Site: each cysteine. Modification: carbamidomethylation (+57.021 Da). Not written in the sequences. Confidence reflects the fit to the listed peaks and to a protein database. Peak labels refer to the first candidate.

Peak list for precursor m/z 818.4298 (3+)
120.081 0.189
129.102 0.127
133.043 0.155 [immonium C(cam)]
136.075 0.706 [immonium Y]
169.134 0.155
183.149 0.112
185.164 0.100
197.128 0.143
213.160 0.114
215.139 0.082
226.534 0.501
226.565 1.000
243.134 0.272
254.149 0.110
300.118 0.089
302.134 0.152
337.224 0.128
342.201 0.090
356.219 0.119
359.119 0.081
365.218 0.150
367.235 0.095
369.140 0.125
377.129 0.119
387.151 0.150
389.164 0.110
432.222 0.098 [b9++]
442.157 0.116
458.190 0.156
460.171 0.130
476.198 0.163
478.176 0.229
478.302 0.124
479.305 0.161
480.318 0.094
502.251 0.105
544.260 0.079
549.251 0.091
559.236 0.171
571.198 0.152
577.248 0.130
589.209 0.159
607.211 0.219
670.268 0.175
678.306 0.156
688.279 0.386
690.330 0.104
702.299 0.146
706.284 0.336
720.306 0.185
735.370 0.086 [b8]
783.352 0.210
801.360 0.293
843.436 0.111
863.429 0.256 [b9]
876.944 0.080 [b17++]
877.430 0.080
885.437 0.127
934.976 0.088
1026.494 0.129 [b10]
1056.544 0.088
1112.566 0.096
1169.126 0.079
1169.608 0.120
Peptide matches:
1) LGLHEGAGQYCSPVGLIILELVD, uncertain, 55%
Precursor neutral mass: 2452.268 Da

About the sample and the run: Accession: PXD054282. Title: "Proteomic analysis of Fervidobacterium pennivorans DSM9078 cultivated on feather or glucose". Source species: Fervidobacterium pennivorans DSM 9078. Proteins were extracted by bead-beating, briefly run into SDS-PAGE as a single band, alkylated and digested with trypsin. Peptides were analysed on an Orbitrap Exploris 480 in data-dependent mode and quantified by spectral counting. Recorded for this sample: strain: DSM 9078; genome: CP003260. Digestion enzyme: trypsin. MS used: Orbitrap Exploris 480.